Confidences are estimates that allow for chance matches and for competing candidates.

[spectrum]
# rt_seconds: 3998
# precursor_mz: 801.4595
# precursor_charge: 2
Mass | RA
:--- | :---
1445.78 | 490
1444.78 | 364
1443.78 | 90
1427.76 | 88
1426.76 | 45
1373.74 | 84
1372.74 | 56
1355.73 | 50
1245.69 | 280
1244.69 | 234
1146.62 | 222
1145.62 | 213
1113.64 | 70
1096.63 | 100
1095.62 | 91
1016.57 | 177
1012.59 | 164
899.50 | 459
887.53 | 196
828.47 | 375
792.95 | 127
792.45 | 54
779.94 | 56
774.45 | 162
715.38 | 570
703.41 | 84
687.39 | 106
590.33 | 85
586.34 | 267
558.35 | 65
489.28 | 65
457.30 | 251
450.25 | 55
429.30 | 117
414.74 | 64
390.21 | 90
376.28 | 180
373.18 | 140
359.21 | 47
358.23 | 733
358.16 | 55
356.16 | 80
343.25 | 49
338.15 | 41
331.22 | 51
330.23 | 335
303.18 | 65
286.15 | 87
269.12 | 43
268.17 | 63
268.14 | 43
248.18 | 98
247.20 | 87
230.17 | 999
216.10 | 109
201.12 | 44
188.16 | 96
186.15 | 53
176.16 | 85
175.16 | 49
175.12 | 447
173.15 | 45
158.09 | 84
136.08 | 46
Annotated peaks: y1-NH3 at 158.09, y1 at 175.12, internal TV at 201.12, internal SQ at 216.10, cleaved tag at 230.17, y2-NH3 at 286.15, y2 at 303.18, a1 at 330.23, internal VEE at 358.16, b1 at 358.23, y3-NH3 at 373.18, y3 at 390.21, a2 at 429.30, b2 at 457.30, y4 at 489.28, a3 at 558.35, b3 at 586.34, y5 at 590.33, a4 at 687.39, y6 at 703.41, b4 at 715.38, y7 at 774.45, prec-H2O 2+ at 792.45, prec-NH3 2+ at 792.95, b5 at 828.47, y8 at 887.53, b6 at 899.50, b7 at 1012.59, y9 at 1016.57, b8-H2O at 1095.62, b8-H2O isotope at 1096.63, b8 at 1113.64, y10 at 1145.62, y10 isotope at 1146.62, y11 at 1244.69, y11 isotope at 1245.69
Rank 1: (+229.16)-QVEEIALTVSQR
P(correct): 0.99
Formula: C66[13C]4H121N18[15N]O23
Monoisotopic mass: 1600.8987 Da
Protein match: deoxyribose-phosphate aldolase (Dera, Q7K209)
Neutral mass: 1600.904 Da

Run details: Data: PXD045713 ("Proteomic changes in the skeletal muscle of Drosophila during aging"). Biological source: Drosophila melanogaster. The sample: run type: fraction series; strain: w1118; material: thorax (skeletal muscle), male; mixed conditions: age 1 week and 8 weeks; fraction: 14. The enzyme used for digestion was trypsin. Spectra from Orbitrap Fusion, fragmentation method HCD.